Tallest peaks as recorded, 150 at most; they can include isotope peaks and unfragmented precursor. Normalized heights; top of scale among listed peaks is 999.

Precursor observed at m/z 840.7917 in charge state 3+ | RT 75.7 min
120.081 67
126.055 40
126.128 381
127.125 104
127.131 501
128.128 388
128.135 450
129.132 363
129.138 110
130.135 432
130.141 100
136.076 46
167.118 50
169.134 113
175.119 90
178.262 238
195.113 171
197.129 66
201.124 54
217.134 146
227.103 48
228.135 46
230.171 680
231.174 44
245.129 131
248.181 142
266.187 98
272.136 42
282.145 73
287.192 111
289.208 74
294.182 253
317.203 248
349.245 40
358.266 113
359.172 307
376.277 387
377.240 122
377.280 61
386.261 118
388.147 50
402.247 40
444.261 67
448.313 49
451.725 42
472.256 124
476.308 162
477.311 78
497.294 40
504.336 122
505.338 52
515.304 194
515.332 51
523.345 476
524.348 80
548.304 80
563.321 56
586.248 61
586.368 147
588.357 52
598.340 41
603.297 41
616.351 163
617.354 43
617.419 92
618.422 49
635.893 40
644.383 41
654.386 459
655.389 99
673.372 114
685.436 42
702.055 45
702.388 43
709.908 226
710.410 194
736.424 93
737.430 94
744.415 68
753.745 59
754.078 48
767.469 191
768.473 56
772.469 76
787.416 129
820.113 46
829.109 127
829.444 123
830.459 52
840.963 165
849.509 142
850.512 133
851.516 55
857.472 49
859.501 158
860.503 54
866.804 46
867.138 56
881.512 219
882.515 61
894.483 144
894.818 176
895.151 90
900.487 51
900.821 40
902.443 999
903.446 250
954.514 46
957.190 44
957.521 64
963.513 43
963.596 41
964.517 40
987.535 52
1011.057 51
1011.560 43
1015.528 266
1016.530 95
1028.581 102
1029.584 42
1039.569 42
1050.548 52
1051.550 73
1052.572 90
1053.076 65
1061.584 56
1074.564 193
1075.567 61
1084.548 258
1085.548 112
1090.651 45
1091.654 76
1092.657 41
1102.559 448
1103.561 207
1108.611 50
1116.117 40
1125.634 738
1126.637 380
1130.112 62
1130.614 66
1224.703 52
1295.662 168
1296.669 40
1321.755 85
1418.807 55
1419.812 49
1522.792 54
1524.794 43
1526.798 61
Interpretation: (tmt)-SPTTGNDLSPPVPFNLMFK(tmt) (0.99)
Calculated monoisotopic mass: 2519.3500 Da | Explained intensity: 71% | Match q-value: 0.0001 | Measured neutral mass: 2519.353 Da
Fragment matches: 120.081 imm. F; 126.128 tag reporter; 127.125 tag reporter; 127.131 tag reporter; 128.128 tag reporter; 128.135 tag reporter; 129.132 tag reporter; 129.138 tag reporter; 130.135 tag reporter; 130.141 tag reporter; 167.118 int PP-CO; 169.134 int PV-CO; 195.113 int PP; 197.129 int PV; 201.124 int LS; 217.134 int PF-CO; 228.135 int NL; 230.171 intact tag; 231.174 intact tag+i; 245.129 int PF; 282.145 int SPP; 289.208 a1; 294.182 int PPV; 317.203 b1; 358.266 y1-H2O; 359.172 int PFN; 376.277 y1; 377.280 y1+i; 386.261 a2; 388.147 int TGND; 472.256 int PFNL; 497.294 b3-H2O; 505.338 y2-H2O; 515.304 b3; 523.345 y2; 524.348 y2+i; 563.321 y7(2+); 586.248 int PTTGND; 588.357 a4; 598.340 b4-H2O; 603.297 int PFNLM; 616.351 b4; 617.354 b4+i; 654.386 y3; 655.389 y3+i; 673.372 b5; 709.908 y10(2+); 710.410 y10(2+)+i; 744.415 y11-H2O(2+); 767.469 y4; 768.473 y4+i; 787.416 b6; 881.512 y5; 882.515 y5+i; 902.443 b7; 903.446 b7+i; 987.535 a8; 1015.528 b8; 1016.530 b8+i; 1028.581 y6; 1029.584 y6+i; 1074.564 a9; 1075.567 a9+i; 1084.548 b9-H2O; 1085.548 b9-H2O+i; 1102.559 b9; 1103.561 b9+i; 1108.611 y7-NH3; 1125.634 y7; 1126.637 y7+i; 1224.703 y8; 1321.755 y9; 1418.807 y10; 1419.812 y10+i

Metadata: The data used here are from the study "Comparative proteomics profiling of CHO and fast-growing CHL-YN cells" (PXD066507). The analysed material came from Cricetulus griseus. Conditions of this sample: tmt channels: CHO-K1-IgG cells, CHL-YN-IgG cells, lung tissue (triplicates); fraction: 24. The proteins had been digested by trypsin. Instrument: Orbitrap Fusion Lumos, HCD.